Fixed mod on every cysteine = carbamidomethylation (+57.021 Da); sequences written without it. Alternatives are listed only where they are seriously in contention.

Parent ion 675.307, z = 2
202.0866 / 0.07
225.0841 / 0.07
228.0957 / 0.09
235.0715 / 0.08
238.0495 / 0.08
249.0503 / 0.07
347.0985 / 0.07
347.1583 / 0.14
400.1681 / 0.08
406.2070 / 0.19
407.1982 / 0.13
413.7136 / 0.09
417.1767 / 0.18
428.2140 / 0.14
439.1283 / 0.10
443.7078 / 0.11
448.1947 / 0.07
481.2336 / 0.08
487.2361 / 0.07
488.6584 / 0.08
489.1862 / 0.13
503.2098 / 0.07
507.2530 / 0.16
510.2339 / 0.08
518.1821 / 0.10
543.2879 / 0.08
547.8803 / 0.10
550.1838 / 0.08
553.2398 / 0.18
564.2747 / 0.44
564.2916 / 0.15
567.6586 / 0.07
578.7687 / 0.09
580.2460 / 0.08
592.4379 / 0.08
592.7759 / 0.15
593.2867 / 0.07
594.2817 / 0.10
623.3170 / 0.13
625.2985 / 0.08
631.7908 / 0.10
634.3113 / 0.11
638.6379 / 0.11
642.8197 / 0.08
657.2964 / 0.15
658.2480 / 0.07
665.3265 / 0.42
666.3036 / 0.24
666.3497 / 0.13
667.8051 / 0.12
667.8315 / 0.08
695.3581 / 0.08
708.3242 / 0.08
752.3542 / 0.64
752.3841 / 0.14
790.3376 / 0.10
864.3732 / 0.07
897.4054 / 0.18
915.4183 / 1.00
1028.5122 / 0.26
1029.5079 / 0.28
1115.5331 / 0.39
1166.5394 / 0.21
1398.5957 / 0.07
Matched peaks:
m/z 406.2070: y3 +VCK
m/z 507.2530: y4 +T
m/z 564.2747: y5 +G
m/z 665.3265: y6 +T
m/z 752.3542: y7 +S
m/z 915.4183: y8 +Y
m/z 1028.5122: y9 +I
m/z 1115.5331: y10 +S
m/z 235.0715: b2 +M[Oxidation]S
m/z 897.4054: y8-H2O
m/z 592.7759: y11-H2O++
m/z 417.1767: b4-H2O
m/z 580.2460: b5-H2O
m/z 666.3036: precursor-H2O++
m/z 1029.5079: y9 M+1
Possible identities:
1. M[Oxidation]SSIYSTGTVCK (secure, 99%)
Modified residues: oxidation on M1
Intensity explained: 50%
Bond coverage: 8 of 11
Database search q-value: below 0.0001
Observed mass: 1348.599 Da

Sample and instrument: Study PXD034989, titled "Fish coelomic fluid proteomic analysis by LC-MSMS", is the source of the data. Digestion: trypsin. Source instrument: timsTOF Pro.